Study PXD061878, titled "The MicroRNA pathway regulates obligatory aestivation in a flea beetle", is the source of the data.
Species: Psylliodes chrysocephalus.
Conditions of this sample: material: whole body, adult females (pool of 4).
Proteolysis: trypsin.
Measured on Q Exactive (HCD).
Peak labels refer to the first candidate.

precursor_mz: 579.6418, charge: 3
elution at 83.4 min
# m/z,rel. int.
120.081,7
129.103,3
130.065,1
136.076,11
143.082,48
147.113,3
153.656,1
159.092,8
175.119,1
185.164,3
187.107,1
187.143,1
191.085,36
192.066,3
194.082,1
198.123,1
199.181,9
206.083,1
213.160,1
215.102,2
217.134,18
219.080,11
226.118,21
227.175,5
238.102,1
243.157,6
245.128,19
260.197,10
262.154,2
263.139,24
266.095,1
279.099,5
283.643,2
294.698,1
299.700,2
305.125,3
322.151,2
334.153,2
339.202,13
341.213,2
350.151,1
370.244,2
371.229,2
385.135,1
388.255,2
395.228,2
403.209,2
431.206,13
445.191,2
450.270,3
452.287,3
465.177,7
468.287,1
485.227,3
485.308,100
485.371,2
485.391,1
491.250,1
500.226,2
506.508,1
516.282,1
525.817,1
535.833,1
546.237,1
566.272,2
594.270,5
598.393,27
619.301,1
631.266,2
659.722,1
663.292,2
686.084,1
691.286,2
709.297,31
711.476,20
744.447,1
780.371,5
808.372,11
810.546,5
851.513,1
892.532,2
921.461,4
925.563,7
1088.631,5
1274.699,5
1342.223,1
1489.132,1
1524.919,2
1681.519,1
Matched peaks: y(4)+ (485.308), a(2)+ (191.085), internal PFWYD (709.297), y(5)+ (598.393), internal PQ (226.118), y(6)+ (711.476), internal PF (245.128), internal PF-CO (217.134), internal IPQ (339.202), internal PFW (431.206), b(2)+ (219.080), imm Y (136.076), y(2)+ (260.197), internal II-CO (199.181), imm W (159.092), imm F (120.081), y(8)+ (925.563), internal WYD (465.177), y(4)++ (243.157), internal PFWY (594.270), y(10)+ (1274.699), internal II (227.175), y(9)+ (1088.631), internal YD (279.099), y(7)+ (810.546), y(1)-H2O+ (129.103), internal VI-CO (185.164), y(1)+ (147.113), internal IIPQ (452.287), internal FW (334.153), b(4)-H2O+ (445.191), y(5)++ (299.700), y(3)-NH3+ (371.229), internal DV (215.102), y(3)+ (388.255), y(3)-H2O+ (370.244), b(5)-H2O+ (631.266), internal PQ-CO (198.123), internal WY (350.151), y(4)-NH3+ (468.287), internal DV-CO (187.107), internal VI (213.160), internal YDVI (491.250)
Best match: SMPFWYDVIIPQLK
Posterior probability: 99%
Alternative assignments: none
PTMs: none
Calculated monoisotopic mass: 1735.9008 Da
Intensity explained: 74%
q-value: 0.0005
Species: Psylliodes chrysocephalus
Observed mass: 1735.904 Da